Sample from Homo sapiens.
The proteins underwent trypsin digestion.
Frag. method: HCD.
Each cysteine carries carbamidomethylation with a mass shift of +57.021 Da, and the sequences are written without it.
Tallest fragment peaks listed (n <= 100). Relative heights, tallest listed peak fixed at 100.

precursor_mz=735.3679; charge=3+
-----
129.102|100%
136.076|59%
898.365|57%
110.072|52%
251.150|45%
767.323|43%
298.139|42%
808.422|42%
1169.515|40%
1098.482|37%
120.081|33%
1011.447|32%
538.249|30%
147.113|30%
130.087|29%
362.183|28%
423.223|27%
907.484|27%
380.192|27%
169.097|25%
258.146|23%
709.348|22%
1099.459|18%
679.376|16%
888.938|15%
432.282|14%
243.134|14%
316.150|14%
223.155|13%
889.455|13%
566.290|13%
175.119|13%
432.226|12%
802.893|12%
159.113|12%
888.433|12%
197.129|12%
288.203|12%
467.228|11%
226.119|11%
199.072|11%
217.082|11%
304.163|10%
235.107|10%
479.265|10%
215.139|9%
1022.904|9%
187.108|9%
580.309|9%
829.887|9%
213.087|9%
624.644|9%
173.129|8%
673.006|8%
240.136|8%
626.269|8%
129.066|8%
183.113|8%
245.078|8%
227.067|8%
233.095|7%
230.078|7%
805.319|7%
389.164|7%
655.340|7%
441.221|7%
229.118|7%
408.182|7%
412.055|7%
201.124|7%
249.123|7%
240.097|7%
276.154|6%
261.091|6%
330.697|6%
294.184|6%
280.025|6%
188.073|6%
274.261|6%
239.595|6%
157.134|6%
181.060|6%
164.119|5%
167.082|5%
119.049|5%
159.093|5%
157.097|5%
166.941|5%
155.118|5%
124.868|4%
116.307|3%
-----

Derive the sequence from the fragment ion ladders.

The precursor's neutral mass is 2203.082 Da, given m/z 735.3679 and charge 3+.

y ions: C-terminus first, starting mass water plus a proton (19.018):
y1 147.113: +128.095 = K
y2 276.154: +129.041 = E
y3 423.223: +147.069 = F
y4 538.249: +115.026 = D
y6 767.323: +229.074 = tentatively D + N, order unknown
y7 898.365: +131.042 = M
y8 1011.447: +113.082 = L/I
y9 1098.482: +87.035 = S
y10 1169.515: +71.033 = A
From the last y ion up to MH+: 1034.57 = unidentified residues

For the b series, read from the N-terminus and start from a proton (1.007):
b2 187.108: +186.101 = tentatively S + V, order unknown
b3 316.150: +129.042 = E
b5 566.290: +250.140 = tentatively H + L/I, order unknown
b6 679.376: +113.086 = L/I
b7 808.422: +129.046 = E
b8 907.484: +99.062 = V

Given the precursor mass, the b ion at 907.484 and the y ion at 1169.515 break bonds that are 128.10 apart: K

Result: {186.101}E{250.140}LEVKASLM{229.074}DFEK, incomplete where a mass is shown. L = Leu or Ile.

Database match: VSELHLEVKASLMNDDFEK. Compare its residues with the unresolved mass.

VS weighs 186.100, for the gap of 186.101.
LH weighs 250.143, for the gap of 250.140.
ND weighs 229.070, for the gap of 229.074.
Total: 2203.083 Da calculated, 2203.082 Da from the precursor.

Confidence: 99%
Peak labels:
110.072 immonium H
120.081 immonium F
129.102 y1-H2O
130.087 y1-NH3
147.113 y1
159.113 a2
169.097 b2-H2O
173.129 int(SL-CO)
183.113 int(SL-H2O)
187.108 b2
199.072 int(SE-H2O)
201.124 int(SL)
215.139 int(EL-CO)
217.082 int(SE)
223.155 int(LH-CO)
229.118 int(EV)
230.078 int(ND)
243.134 int(EL)
251.150 int(LH)
258.146 y2-H2O
276.154 y2
298.139 b3-H2O
316.150 b3
362.183 int(ELH-H2O)
380.192 int(ELH)
423.223 y3
467.228 int(SELH)
538.249 y4
566.290 b5
679.376 b6
767.323 y6
808.422 b7
888.433 y15++
888.938 y15++ 13C
898.365 y7
907.484 b8
1011.447 y8
1098.482 y9
1169.515 y10